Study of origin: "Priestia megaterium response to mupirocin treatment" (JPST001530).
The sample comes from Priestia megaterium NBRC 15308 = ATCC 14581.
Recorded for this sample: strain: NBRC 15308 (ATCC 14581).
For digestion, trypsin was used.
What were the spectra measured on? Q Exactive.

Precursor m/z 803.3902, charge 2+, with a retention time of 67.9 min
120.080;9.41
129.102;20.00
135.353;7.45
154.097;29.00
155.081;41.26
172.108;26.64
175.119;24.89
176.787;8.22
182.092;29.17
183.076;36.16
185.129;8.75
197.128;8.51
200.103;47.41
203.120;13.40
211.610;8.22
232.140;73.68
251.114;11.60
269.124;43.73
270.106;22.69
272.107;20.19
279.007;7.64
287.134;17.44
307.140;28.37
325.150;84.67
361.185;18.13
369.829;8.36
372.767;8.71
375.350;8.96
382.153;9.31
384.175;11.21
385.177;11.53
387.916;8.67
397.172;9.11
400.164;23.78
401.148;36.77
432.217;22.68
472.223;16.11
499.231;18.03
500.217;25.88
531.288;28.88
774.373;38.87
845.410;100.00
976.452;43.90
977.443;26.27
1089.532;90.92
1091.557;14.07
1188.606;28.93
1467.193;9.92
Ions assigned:
172.108: a2+
175.119: y1+
182.092: b2-H2O+
183.076: b2-NH3+
200.103: b2+
232.140: y2+
269.124: b3-H2O+
270.106: b3-NH3+
287.134: b3+
361.185: y3+
400.164: b4-H2O+
401.148: b4-NH3+
432.217: y4+
499.231: b5-H2O+
500.217: b5-NH3+
531.288: y5+
774.373: y7+
845.410: y8+
976.452: y9+
1089.532: y10+
1188.606: y11+
Candidate: QASMVLMANEVAEGR
Match probability: 99%
Modified residues: none; Theoretical neutral mass: 1604.7651 Da; Bonds covered: 12 of 14; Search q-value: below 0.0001; From protein: Phosphate acyltransferase (plsX, A0A0B6AN80); Precursor neutral mass: 1604.766 Da; Residues the ladder does not order: Q1-A2, N9-E10